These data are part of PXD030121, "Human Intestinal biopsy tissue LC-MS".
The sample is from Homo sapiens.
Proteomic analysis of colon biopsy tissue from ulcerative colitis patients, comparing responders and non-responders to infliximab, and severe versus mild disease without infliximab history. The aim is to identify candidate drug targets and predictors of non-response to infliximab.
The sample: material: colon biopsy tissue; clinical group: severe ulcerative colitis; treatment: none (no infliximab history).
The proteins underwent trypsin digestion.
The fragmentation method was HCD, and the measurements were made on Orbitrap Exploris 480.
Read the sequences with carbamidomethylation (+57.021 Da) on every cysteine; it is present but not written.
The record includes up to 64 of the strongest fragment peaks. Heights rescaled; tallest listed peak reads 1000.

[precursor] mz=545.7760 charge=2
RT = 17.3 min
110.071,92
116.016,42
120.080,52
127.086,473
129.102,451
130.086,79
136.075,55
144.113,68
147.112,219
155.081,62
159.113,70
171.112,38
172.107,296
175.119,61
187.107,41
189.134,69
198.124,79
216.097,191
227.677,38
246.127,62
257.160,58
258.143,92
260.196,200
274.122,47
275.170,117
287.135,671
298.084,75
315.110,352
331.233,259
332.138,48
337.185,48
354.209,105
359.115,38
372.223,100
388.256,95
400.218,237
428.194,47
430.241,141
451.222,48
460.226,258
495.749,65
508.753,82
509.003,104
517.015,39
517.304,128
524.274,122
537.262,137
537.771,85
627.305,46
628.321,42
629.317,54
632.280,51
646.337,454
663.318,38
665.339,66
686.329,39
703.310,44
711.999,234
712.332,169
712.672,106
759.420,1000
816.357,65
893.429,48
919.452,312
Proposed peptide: K[Carbamyl]CLEELQK
Match confidence: more likely than not, 80%
Runners-up: [Carbamyl]-KCLEELQK (less likely, 10%)
Protein: Proteasome subunit beta type-2 (PSMB2, P49721)
Protein positions: 162-169
Measured neutral mass: 1089.537 Da
Interpreted peaks for the first candidate: 129.102: y1-H2O; 130.086: y1-NH3; 144.113: a1; 147.112: y1; 257.160: y2-H2O; 258.143: y2-NH3; 275.170: y2; 315.110: b2-NH3; 332.138: b2; 388.256: y3; 428.194: b3-NH3; 451.222: y7-H2O++; 460.226: y7++; 517.304: y4; 537.262: precursor-NH3++; 628.321: y5-H2O; 629.317: y5-NH3; 646.337: y5; 703.310: b5; 759.420: y6; 919.452: y7